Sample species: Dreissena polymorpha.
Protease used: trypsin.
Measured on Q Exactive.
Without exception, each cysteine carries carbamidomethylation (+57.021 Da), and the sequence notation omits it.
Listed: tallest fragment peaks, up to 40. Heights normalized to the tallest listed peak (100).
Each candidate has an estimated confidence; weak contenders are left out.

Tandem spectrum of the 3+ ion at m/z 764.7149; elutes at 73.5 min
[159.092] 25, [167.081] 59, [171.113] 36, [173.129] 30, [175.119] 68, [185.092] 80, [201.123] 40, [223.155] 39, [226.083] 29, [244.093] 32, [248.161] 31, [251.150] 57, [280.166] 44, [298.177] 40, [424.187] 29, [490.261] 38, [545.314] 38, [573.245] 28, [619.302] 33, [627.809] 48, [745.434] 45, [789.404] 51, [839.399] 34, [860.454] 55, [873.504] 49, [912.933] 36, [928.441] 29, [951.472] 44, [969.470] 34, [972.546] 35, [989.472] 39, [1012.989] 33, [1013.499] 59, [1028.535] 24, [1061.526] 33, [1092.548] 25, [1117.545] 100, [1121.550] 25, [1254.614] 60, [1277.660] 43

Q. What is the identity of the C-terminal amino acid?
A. Lysine (K)

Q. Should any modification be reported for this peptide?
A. No modification to report.

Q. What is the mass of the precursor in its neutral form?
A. 2291.123 Da. Working: subtract the proton mass 1.00728 from the m/z, then multiply by 3.

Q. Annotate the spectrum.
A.
y2 +TK	248.161
y4 +NQ	490.261
y5 +E	619.302
y7 +GL	789.404
y8 +A	860.454
y11 +GAE	1117.545
y12 +H	1254.614
y12²⁺	627.809
y15²⁺ +FEF	839.399
y16²⁺ +F	912.933
y17²⁺ +L	969.470
y18²⁺ +S	1012.989
y19²⁺ +P	1061.526
b2 +VA	171.113
PSL-H2O internal	280.166
PSL internal	298.177
FFE internal	424.187
y18²⁺ M+1	1013.499

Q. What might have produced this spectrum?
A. VAPSLFFEFHGAEAGLENQTK
Estimated confidence: secure
Also possible: n/a